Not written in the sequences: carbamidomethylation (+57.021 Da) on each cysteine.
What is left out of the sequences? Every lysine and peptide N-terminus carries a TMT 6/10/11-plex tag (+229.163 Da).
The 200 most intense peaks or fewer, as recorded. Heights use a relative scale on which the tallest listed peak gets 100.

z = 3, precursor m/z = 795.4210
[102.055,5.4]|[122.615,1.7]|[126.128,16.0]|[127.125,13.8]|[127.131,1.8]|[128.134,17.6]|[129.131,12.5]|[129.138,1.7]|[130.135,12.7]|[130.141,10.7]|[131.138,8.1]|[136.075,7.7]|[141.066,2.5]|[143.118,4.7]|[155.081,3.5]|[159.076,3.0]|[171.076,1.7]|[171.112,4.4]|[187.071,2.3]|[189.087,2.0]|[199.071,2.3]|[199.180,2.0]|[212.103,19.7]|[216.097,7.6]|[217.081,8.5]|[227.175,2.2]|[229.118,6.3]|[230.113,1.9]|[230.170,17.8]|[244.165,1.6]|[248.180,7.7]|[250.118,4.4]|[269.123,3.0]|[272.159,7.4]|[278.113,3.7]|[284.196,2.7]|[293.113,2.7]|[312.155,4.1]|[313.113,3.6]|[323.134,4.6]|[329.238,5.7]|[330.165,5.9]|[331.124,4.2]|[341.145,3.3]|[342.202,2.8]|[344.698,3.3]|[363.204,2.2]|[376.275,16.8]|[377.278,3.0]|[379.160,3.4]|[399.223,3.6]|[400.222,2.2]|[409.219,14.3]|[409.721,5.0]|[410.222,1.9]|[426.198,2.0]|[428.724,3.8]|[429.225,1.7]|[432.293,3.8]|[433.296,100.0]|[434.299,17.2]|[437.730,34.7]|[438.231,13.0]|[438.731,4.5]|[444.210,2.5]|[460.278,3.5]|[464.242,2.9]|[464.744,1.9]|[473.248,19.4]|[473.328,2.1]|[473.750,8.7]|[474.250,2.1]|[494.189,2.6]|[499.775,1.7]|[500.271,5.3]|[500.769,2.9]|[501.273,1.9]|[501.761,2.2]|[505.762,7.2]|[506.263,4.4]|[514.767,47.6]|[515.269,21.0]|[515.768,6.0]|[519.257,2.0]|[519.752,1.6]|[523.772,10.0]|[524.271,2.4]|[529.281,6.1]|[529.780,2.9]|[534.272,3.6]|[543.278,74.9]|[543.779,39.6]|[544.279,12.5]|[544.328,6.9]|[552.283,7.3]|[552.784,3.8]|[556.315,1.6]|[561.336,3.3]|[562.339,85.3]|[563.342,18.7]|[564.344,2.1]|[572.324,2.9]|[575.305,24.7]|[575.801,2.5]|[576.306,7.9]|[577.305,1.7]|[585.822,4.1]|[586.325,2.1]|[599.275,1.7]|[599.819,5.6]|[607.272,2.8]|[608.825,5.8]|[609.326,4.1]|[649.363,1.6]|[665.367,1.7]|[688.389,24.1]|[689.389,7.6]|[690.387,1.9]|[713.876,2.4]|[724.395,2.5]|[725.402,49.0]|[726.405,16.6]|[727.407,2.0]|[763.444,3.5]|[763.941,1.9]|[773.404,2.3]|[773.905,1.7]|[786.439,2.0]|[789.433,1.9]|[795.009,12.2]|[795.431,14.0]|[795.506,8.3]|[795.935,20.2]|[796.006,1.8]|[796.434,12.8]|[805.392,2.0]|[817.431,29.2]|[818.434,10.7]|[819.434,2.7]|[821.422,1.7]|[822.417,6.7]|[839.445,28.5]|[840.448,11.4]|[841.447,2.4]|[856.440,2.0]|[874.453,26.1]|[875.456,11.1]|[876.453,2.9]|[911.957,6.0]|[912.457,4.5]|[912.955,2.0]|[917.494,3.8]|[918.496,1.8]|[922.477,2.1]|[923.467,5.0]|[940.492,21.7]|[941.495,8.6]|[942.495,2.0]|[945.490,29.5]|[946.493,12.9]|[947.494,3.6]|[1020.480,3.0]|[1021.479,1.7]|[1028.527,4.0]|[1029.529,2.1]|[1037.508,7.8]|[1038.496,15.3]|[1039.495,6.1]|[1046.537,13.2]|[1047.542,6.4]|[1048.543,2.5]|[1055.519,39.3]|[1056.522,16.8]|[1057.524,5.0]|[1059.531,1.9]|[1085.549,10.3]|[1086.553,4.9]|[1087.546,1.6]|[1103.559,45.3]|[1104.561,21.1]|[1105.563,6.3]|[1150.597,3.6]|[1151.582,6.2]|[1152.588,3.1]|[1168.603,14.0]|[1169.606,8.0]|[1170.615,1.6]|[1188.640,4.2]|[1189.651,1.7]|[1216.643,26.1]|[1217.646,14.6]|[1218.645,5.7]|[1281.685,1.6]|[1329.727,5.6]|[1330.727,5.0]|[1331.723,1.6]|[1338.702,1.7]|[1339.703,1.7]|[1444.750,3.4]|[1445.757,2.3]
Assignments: 376.275 -> y1 +K, 433.296 -> y2 +G, 562.339 -> y3 +E, 725.402 -> y4 +Y, 363.204 -> y4++, 839.445 -> y5 +N, 940.492 -> y6 +T, 1055.519 -> y7 +D, 1168.603 -> y8 +L, 1281.685 -> y9 +L, 1338.702 -> y10 +G, 329.238 -> b1 +V, 460.278 -> b2 +M, 575.305 -> b3 +D, 688.389 -> b4 +I, 817.431 -> b5 +E, 874.453 -> b6 +G, 945.490 -> b7 +A, 1046.537 -> b8 +T, 1103.559 -> b9 +G, 1216.643 -> b10 +L, 1329.727 -> b11 +L, 1444.750 -> b12 +D, 544.328 -> y3-H2O, 822.417 -> y5-NH3, 922.477 -> y6-H2O, 923.467 -> y6-NH3, 1037.508 -> y7-H2O, 1038.496 -> y7-NH3, 519.257 -> y7-H2O++, 519.752 -> y7-NH3++, 1150.597 -> y8-H2O, 1151.582 -> y8-NH3, 856.440 -> b6-H2O, 1085.549 -> b9-H2O, 789.433 -> a5, 917.494 -> a7, 1188.640 -> a10, 141.066 -> int(TG-H2O), 143.118 -> int(GL-CO), 159.076 -> int(TG), 171.112 -> int(GL), 187.071 -> int(EG), 189.087 -> int(DT-CO), 199.071 -> int(DT-H2O), 199.180 -> int(LL-CO), 212.103 -> int(GAT-H2O), 216.097 -> int(TN), 217.081 -> int(DT), 227.175 -> int(LL), 229.118 -> int(DI), 230.113 -> int(GAT), 250.118 -> int(NY-CO), 272.159 -> int(TGL), 278.113 -> int(NY), 284.196 -> int(GLL), 293.113 -> int(YE), 312.155 -> int(LDT-H2O), 313.113 -> int(DTN-H2O), 330.165 -> int(LDT), 331.124 -> int(DTN), 342.202 -> int(LLD), 379.160 -> int(TNY), 399.223 -> int(GLLD), 444.210 -> int(LDTN), 494.189 -> int(DTNY), 102.055 -> immonium E, 136.075 -> immonium Y, 230.170 -> whole tag, 126.128 -> tag reporter, 127.125 -> tag reporter, 127.131 -> tag reporter, 128.134 -> tag reporter, 129.131 -> tag reporter, 129.138 -> tag reporter, 130.135 -> tag reporter, 130.141 -> tag reporter, 131.138 -> tag reporter, 377.278 -> y1 13C, 434.299 -> y2 13C, 563.342 -> y3 13C, 564.344 -> y3 13C2, 576.306 -> b3 13C, 577.305 -> b3 13C2, 689.389 -> b4 13C, 690.387 -> b4 13C2, 726.405 -> y4 13C, 727.407 -> y4 13C2, 818.434 -> b5 13C, 819.434 -> b5 13C2, 840.448 -> y5 13C, 841.447 -> y5 13C2, 875.456 -> b6 13C, 876.453 -> b6 13C2, 918.496 -> a7 13C, 941.495 -> y6 13C, 942.495 -> y6 13C2, 946.493 -> b7 13C, 947.494 -> b7 13C2, 1039.495 -> y7-NH3 13C, 1047.542 -> b8 13C, 1048.543 -> b8 13C2, 1056.522 -> y7 13C, 1057.524 -> y7 13C2, 1086.553 -> b9-H2O 13C, 1104.561 -> b9 13C, 1105.563 -> b9 13C2, 1152.588 -> y8-NH3 13C, 1169.606 -> y8 13C, 1170.615 -> y8 13C2, 1189.651 -> a10 13C, 1217.646 -> b10 13C, 1218.645 -> b10 13C2, 1330.727 -> b11 13C, 1331.723 -> b11 13C2, 1339.703 -> y10 13C, 1445.757 -> b12 13C
ID: VMDIEGATGLLDTNYEGK
Posterior probability: 99%
PTMs: only the fixed ones; Calculated mass: 2383.2347 Da; Error: +2.7 ppm; Share of listed intensity explained: 67%; Bond coverage: 17 of 17; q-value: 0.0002; Species: Oceanidesulfovibrio marinus; Measured neutral mass: 2383.241 Da

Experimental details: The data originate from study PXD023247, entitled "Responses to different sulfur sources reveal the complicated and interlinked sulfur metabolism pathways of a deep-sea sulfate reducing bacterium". Species of origin: Oceanidesulfovibrio marinus. Conditions of this sample: run type: fraction series; strain: CS1; material: cells. The sample was digested using trypsin. The spectra come from Q Exactive Plus, and fragmentation was by HCD.